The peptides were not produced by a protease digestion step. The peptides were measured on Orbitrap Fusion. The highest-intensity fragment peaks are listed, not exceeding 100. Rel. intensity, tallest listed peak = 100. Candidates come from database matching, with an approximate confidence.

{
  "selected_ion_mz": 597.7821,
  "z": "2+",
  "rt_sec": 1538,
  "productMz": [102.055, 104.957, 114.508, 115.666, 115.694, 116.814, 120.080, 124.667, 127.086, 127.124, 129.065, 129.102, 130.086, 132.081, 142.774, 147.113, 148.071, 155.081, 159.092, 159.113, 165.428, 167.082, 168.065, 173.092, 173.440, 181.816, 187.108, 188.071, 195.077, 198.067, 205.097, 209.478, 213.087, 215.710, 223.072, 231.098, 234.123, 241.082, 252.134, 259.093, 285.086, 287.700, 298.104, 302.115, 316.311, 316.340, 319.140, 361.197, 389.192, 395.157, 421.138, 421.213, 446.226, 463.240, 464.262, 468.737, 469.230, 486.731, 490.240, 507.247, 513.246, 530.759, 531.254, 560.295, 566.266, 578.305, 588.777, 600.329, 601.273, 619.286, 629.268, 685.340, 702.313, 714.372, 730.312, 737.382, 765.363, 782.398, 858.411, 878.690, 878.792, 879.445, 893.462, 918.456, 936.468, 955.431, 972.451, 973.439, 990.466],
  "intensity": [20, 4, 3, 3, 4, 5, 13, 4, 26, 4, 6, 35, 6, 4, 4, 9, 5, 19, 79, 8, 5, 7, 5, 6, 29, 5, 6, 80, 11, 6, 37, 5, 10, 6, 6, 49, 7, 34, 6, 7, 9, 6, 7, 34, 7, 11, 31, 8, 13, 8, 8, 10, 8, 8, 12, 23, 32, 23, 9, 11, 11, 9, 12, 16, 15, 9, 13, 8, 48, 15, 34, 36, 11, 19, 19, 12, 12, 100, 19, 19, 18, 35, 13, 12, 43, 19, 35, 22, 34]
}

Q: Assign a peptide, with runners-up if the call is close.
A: EEGPPHTKNW
How sure: 0.99

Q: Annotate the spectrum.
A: y_1 205.097, y_2 319.140, y_5 685.340, y_6 782.398, y_7 879.445, y_8 936.468, y_8(2+) 468.737, b_2 259.093, b_9 990.466, y_2-NH3 302.115, y_4-NH3 531.254, y_6-NH3 765.363, y_8-H2O 918.456, b_2-H2O 241.082, b_3-H2O 298.104, b_4-H2O 395.157, b_6-H2O 629.268, b_7-H2O 730.312, b_8-H2O 858.411, b_9-H2O 972.451, b_9-NH3 973.439, b_9-H2O(2+) 486.731, a_1 102.055, a_2 231.098, precursor-H2O(2+) 588.777, internal GP-CO 127.086, internal GP 155.081, internal GPP 252.134, internal GPPH 389.192, internal PHTK 464.262, internal PHTKN 578.305, W immonium 159.092